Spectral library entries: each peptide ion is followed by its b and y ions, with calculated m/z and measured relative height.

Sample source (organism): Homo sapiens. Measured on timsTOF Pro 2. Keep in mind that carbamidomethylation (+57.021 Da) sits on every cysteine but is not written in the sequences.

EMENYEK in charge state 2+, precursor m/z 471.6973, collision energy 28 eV
* 813.3447:200 "y6"
* 682.3043:737 "y5"
* 553.2617:338 "y4"
* 439.2187:999 "y3"
* 390.1329:241 "b3"
* 276.1554:255 "y2"
* 261.0904:627 "b2"

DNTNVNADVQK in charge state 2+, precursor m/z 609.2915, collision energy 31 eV
* 988.5058:139 "y9"
* 887.4581:291 "y8"
* 773.4152:361 "y7"
* 674.3468:166 "y6"
* 560.3038:694 "y5"
* 544.2361:736 "b5"
* 489.2668:999 "y4"
* 445.1678:458 "b4"
* 331.1248:846 "b3"

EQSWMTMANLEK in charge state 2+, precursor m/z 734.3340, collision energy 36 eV
* 1210.5594:471 "y10"
* 1123.5275:230 "y9"
* 937.4482:138 "y8"
* 806.4077:907 "y7"
* 763.3079:264 "b6"
* 705.3600:919 "y6"
* 662.2603:321 "b5"
* 574.3195:723 "y5"
* 531.2198:539 "b4"
* 503.2824:746 "y4"
* 389.2395:539 "y3"
* 345.1405:999 "b3"
* 276.1554:356 "y2"
* 258.1085:678 "b2"

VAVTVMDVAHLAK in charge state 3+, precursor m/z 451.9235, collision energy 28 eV
* 1084.5819:506 "y10"
* 983.5342:619 "y9"
* 886.4703:281 "b9"
* 884.4658:295 "y8"
* 753.4254:422 "y7"
* 638.3984:450 "y6"
* 627.8474:816 "y12^2"
* 592.3288:535 "y11^2"
* 542.7946:703 "y10^2"
* 539.3300:788 "y5"
* 492.2708:732 "y9^2"
* 468.2929:999 "y4"
* 442.7366:633 "y8^2"
* 377.2163:915 "y7^2"
* 371.2289:366 "b4"
* 331.2340:661 "y3"
* 270.1812:394 "b3"
* 218.1499:563 "y2"

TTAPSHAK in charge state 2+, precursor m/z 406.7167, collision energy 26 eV
* 711.3784:94 "y7"
* 666.3206:94 "b7"
* 610.3307:452 "y6"
* 539.2936:999 "y5"
* 442.2408:580 "y4"
* 355.2088:324 "y3"

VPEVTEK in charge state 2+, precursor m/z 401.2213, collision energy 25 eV
* 702.3668:550 "y6"
* 655.3297:67 "b6"
* 605.3141:999 "y5"
* 476.2715:246 "y4"
* 377.2031:280 "y3"
* 326.1711:263 "b3"
* 276.1554:263 "y2"

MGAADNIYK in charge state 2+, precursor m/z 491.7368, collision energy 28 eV
* 851.4258:999 "y8"
* 794.4043:395 "y7"
* 723.3672:302 "y6"
* 673.2974:135 "b7"
* 652.3301:229 "y5"
* 537.3031:552 "y4"
* 423.2602:104 "y3"
* 310.1761:458 "y2"
* 260.1064:146 "b3"